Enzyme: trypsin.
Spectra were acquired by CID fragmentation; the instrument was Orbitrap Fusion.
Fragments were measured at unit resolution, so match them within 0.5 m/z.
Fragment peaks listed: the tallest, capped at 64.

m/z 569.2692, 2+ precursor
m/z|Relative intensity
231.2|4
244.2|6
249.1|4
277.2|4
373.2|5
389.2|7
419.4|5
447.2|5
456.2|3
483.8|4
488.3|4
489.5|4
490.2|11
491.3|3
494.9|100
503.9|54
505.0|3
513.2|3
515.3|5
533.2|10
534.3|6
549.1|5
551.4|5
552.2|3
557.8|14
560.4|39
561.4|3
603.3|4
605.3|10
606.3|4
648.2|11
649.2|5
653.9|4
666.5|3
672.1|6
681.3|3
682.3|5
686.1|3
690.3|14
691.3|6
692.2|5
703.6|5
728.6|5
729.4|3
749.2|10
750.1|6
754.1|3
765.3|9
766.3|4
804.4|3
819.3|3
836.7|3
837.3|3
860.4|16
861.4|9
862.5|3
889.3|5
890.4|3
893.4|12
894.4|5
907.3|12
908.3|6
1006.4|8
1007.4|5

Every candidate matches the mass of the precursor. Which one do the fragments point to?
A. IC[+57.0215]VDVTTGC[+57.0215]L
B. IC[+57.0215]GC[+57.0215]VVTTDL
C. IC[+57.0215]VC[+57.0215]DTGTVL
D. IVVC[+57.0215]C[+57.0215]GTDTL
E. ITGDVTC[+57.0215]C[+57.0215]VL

C, which is IC[+57.0215]VC[+57.0215]DTGTVL. b and y ions matched: 5 for A, 2 for B, 11 for C, 2 for D and 4 for E.

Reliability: firm, 99%
Fragment assignments: [(231.2, "y2"), (389.2, "y4"), (490.2, "y5"), (605.3, "y6"), (765.3, "y7"), (373.2, "b3"), (533.2, "b4"), (648.2, "b5"), (749.2, "b6"), (907.3, "b8"), (1006.4, "b9"), (889.3, "b8-H2O"), (560.4, "parent-H2O(2+)"), (491.3, "y5 isotope"), (606.3, "y6 isotope"), (649.2, "b5 isotope"), (750.1, "b6 isotope"), (766.3, "y7 isotope"), (890.4, "b8-H2O isotope"), (908.3, "b8 isotope"), (1007.4, "b9 isotope")]